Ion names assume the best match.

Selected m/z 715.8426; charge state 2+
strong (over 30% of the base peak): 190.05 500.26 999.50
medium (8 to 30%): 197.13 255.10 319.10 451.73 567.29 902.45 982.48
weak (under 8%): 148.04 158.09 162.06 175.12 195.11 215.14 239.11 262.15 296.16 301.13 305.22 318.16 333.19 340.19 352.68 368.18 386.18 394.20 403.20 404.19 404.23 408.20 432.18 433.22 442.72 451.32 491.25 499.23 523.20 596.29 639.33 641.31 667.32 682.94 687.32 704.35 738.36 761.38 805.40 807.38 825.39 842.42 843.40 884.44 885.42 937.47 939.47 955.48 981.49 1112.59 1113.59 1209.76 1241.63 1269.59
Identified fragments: y1 +R = 175.12, y2 +S = 262.15, y3 +A = 333.19, y4 +A = 404.23, y5 +Y = 567.29, y6 +H = 704.35, y6²⁺ = 352.68, y7 +T = 805.40, y7²⁺ = 403.20, y8 +P = 902.45, y8²⁺ = 451.73, y9 +P = 999.50, y9²⁺ = 500.26, y10 +I = 1112.59, y11 +E = 1241.63, b1 +[Acetyl]-M[Oxidation] = 190.05, b2 +E = 319.10, b3 +I = 432.18, y1-NH3 = 158.09, y6-NH3 = 687.32, y7-H2O²⁺ = 394.20, y8-H2O = 884.44, y8-NH3 = 885.42, y8-H2O²⁺ = 442.72, y9-H2O = 981.49, y9-NH3 = 982.48, y9-H2O²⁺ = 491.25, b2-CH4SO = 255.10, b3-CH4SO = 368.18, a1 = 162.06, a3 = 404.19, internal-PP = 195.11, internal-TH = 239.11, internal-PPT = 296.16, internal-HY = 301.13, internal-EIP = 340.19, internal-PPTH = 433.22, internal-PTHY = 499.23, internal-PPTHY = 596.29, internal-PTHYAA = 641.31, internal-PPTHYA = 667.32, y10 iso1 = 1113.59
Peptide matches:
1. [Acetyl]-M[Oxidation]EIPPTHYAASR | 99%
Modified residues: acetylation on the N-terminus and oxidation on M1 | Mass error: +3.2 ppm | Matched intensity: 87% | Protein match: Latexin (Lxn, P70202) | Protein positions: 1-12 | Taxon: Mus musculus | Stretches of unproven order: none

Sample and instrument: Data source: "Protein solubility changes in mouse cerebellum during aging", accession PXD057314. The sample material stems from Mus musculus. Recorded for this sample: run type: fraction series; material: cerebellum; fraction: 30. The digestion used trypsin. Acquired on Orbitrap Exploris 480 with HCD.